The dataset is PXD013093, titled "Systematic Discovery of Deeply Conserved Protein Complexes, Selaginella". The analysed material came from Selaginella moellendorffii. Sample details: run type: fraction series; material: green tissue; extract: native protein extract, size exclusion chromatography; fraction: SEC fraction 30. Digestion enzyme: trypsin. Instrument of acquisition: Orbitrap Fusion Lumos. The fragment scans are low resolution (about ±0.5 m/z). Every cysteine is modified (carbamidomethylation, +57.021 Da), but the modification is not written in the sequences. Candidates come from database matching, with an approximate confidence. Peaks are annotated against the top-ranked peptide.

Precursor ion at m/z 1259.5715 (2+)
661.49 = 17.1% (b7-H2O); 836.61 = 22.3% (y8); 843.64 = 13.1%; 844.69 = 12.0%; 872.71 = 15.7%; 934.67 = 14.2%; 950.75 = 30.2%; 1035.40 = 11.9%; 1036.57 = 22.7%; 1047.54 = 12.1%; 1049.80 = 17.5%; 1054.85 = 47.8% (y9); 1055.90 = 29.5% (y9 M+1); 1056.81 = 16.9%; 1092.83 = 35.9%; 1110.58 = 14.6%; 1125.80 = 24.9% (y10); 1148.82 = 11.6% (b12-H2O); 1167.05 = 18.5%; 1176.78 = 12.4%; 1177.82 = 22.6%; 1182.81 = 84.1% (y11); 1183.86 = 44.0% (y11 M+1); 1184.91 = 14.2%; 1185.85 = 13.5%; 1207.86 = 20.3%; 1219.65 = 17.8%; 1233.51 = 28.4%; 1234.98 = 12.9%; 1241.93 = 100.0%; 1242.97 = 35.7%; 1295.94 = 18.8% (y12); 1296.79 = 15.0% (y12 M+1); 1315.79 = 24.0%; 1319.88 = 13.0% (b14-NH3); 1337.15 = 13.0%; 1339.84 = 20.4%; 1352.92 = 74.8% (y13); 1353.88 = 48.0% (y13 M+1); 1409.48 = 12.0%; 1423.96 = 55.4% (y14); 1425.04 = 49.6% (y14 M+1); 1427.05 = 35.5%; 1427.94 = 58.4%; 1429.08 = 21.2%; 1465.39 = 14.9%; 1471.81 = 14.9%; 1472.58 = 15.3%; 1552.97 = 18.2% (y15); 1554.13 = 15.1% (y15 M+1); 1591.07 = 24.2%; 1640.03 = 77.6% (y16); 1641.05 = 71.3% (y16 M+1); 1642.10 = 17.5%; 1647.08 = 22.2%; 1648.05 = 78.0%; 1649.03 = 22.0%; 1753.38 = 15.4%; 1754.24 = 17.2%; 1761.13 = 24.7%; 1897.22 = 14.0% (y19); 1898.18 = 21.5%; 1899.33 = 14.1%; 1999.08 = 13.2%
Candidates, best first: {"EGSNSFGSISEAGLGAW[+31.9898]TDVTGSTR": "about even"}
Measured neutral mass: 2517.128 Da